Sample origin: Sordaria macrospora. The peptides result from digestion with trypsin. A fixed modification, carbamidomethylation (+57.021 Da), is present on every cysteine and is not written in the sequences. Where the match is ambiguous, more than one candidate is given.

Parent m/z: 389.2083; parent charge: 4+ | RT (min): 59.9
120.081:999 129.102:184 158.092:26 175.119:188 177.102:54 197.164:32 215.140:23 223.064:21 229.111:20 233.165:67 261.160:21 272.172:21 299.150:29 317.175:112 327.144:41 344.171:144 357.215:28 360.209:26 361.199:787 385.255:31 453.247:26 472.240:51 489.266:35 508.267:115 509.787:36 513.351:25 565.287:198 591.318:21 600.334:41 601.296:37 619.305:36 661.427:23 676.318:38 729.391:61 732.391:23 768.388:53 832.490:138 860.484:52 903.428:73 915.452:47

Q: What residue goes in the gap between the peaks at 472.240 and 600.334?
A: The distance between the peaks is 128.094, which fits the residue mass of lysine (K), 128.095.

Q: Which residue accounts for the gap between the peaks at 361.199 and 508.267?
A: The peaks are 147.068 apart, matching phenylalanine (F) with residue mass 147.068.

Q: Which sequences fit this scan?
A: KIDDKFLEGFWR
Certainty: near certain
Not ruled out: nothing close

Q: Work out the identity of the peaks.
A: [(120.081, "immonium F"), (158.092, "y1-NH3"), (175.119, "y1"), (233.165, "int FL-CO"), (261.160, "int FL"), (344.171, "y2-NH3"), (357.215, "b3"), (361.199, "y2"), (472.240, "b4"), (508.267, "y3"), (565.287, "y4"), (600.334, "b5"), (676.318, "y5-H2O"), (729.391, "b6-H2O"), (832.490, "a7"), (860.484, "b7")]

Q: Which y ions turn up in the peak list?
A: y1, y2, y3 and y4.

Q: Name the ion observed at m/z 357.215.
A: The ion at m/z 357.215 is b3, corresponding to the first 3 residues (KID), charge 1+.